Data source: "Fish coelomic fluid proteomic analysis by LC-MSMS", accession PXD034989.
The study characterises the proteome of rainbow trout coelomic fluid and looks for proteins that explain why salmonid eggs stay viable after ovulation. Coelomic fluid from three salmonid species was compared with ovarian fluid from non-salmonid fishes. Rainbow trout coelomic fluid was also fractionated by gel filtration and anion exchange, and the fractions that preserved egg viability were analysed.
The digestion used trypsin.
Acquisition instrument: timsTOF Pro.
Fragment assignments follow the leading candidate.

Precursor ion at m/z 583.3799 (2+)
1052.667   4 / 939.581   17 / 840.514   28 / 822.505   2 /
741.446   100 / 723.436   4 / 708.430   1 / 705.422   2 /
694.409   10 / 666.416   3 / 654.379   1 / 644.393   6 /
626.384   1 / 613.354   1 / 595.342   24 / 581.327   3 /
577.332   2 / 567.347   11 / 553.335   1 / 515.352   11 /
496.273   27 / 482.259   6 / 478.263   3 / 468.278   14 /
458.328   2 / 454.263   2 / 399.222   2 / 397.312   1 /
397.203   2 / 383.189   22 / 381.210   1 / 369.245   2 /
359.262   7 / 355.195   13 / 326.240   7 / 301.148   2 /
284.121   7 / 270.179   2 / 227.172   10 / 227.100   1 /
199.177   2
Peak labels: 359.262 is y3 +LVK | 458.328 is y4 +V | 515.352 is y5 +G | 644.393 is y6 +E | 741.446 is y7 +P | 840.514 is y8 +V | 939.581 is y9 +V | 1052.667 is y10 +L | 227.172 is b2 +LL | 326.240 is b3 +V | 708.430 is b7 | 626.384 is y6-H2O | 723.436 is y7-H2O | 822.505 is y8-H2O | 199.177 is a2 | 227.100 is internal PE | 270.179 is internal GVL | 284.121 is internal PEG | 369.245 is internal GVLV | 383.189 is internal VPEG | 399.222 is internal EGVL | 496.273 is internal PEGVL | 595.342 is internal PEGVLV
Putative peptide: LLVVPEGVLVK
Match probability: 99%
PTMs: none
Theoretical neutral mass: 1164.7482 Da
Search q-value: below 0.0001
Precursor neutral mass: 1164.745 Da